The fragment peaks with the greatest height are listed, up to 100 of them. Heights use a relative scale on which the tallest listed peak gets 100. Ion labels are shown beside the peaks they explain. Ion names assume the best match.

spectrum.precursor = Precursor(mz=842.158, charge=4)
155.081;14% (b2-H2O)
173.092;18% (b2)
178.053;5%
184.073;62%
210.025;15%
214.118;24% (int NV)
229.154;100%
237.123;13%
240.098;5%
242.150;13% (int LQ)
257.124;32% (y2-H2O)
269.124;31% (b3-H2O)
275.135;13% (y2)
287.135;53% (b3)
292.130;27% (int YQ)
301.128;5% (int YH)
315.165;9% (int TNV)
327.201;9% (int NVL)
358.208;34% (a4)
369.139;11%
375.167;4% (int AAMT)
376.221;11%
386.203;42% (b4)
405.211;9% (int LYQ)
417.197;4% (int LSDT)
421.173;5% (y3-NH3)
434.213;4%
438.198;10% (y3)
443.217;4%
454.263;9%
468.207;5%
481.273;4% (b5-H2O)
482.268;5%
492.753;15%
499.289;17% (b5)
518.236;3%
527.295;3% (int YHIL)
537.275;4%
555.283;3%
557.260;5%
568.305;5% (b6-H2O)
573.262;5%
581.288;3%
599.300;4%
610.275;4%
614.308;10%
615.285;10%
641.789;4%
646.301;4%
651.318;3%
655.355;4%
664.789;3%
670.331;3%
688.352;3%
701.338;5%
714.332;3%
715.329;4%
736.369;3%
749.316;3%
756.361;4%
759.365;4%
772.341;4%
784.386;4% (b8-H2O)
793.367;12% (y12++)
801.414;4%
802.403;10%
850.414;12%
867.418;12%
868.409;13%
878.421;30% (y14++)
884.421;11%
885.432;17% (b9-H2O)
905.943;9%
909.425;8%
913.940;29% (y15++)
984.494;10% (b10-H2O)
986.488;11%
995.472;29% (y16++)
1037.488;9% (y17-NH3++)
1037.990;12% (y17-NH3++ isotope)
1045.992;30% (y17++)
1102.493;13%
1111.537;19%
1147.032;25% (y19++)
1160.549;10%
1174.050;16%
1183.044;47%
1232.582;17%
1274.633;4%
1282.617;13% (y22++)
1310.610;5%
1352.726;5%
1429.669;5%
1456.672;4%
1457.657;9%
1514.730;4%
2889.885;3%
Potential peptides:
- ATNVLSDTTVAAMTYAGILQDQVYHILYQQ plus a calcium ion in place of two protons (+37.947 Da), site not determined - very likely
From protein: Apolipoprotein C-II (LOC106605686, A0A1S3RXS9)
Observed mass: 3364.603 Da

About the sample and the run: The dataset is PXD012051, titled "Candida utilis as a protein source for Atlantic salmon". Sample organism: Salmo salar. Sample details: material: blood plasma. Cleaved with trypsin. Note that the instrument was Q Exactive.